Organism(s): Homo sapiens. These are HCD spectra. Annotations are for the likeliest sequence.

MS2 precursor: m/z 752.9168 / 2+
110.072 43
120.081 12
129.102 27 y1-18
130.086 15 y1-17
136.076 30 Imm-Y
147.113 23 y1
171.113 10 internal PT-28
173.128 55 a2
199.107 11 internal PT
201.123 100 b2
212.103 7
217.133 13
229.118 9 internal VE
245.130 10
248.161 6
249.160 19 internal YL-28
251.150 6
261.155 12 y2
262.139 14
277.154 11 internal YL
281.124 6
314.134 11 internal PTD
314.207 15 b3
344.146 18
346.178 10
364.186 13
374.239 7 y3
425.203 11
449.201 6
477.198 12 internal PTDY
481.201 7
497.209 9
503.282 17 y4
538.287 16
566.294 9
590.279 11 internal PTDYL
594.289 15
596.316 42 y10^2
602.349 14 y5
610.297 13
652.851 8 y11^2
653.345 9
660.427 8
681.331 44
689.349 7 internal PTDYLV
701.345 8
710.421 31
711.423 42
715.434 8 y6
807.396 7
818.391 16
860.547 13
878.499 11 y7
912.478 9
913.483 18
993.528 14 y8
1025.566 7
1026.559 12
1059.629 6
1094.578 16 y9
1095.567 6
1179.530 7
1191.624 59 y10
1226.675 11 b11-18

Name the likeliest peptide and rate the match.
SLLPTDYLVEINK - confident

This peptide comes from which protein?
Utrophin (UTRN, P46939), residues 1866 to 1878.